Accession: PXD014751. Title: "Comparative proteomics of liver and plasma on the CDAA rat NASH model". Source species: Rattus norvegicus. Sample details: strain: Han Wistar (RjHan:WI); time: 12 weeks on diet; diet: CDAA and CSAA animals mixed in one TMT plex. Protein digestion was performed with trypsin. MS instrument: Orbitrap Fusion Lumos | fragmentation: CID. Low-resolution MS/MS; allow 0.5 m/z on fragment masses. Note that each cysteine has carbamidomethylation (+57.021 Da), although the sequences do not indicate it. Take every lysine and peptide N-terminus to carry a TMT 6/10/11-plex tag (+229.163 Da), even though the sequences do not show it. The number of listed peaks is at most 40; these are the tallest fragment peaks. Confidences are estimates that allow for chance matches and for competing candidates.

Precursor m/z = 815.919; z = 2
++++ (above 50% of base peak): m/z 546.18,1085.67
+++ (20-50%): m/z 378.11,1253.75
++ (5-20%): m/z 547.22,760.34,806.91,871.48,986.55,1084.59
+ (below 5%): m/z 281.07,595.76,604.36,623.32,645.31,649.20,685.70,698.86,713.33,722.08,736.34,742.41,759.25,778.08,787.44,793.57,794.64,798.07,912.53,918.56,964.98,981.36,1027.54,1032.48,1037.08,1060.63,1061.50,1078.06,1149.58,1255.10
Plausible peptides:
  GFIGPGIDVPAPDM(+15.99) (prob. 99%)
Monoisotopic mass: 1629.8275 Da
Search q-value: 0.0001
Protein's organism: Rattus norvegicus
Observed mass: 1629.823 Da
Cleavage: one end was not made by the enzyme
Assignments: 281.07 y(2) +DM(+15.99), 378.11 y(3) +P, 546.18 y(5) +PA, 645.31 y(6) +V, 760.34 y(7) +D, 1027.54 y(10) +PGI, 1084.59 y(11) +G, 604.36 b(4), 871.48 b(7) +PGI, 986.55 b(8) +D, 1085.67 b(9) +V, 1253.75 b(11) +PA, 806.91 precursor-H2O^2